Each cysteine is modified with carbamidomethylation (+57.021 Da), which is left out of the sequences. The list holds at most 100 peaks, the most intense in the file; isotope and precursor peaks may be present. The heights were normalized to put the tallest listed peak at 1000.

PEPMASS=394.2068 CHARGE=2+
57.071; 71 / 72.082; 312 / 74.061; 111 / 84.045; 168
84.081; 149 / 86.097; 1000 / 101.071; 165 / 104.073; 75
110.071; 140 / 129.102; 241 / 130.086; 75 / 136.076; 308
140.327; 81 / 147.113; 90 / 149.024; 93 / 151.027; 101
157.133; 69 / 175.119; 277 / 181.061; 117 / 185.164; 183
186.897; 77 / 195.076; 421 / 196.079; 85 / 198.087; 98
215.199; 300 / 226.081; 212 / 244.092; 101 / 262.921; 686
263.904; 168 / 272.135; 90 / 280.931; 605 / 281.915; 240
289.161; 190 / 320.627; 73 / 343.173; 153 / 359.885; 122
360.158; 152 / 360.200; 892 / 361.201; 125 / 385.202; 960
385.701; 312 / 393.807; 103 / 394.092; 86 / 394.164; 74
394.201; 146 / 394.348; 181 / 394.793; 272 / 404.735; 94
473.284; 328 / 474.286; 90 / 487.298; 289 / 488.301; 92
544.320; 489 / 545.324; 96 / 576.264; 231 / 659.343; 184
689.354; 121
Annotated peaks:
175.119 → y1 +R
289.161 → y2 +N
360.200 → y3 +A
473.284 → y4 +L
544.320 → y5 +A
659.343 → y6 +D
244.092 → b2 +QD
272.135 → y2-NH3
343.173 → y3-NH3
226.081 → b2-H2O
101.071 → a1
385.202 → parent-H2O++
84.045 → imm. Q-NH3
86.097 → imm. L/I
361.201 → y3 M+1
385.701 → parent-H2O++ M+1
474.286 → y4 M+1
545.324 → y5 M+1
Proposed peptide: QDALANR - 99%
Modified residues: none | Formula: C31H54N12O12 | Monoisotopic mass: 786.3984 Da | Bond coverage: 6 of 6 | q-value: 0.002 | From protein: Uncharacterized protein YGR130C (YGR130C, P53278) | Species: Saccharomyces cerevisiae | Residues whose order the peaks leave open: none

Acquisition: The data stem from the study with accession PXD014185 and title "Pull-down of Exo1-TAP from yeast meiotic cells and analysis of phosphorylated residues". organism=Saccharomyces cerevisiae. Conditions of this sample: strain: VBD2070; material: meiotic cells; genotype: ndt80 deletion, Exo1-TAP, inducible CDC5; treatment: CDC5 induction; time: 8 h 15 min in meiosis (1 h 15 min after CDC5 induction); medium: sporulation medium; extract: Exo1-TAP pull-down, excised gel band. The proteins were cleaved with trypsin. The measurements used Q Exactive HF-X as the mass spectrometer and HCD for fragmentation.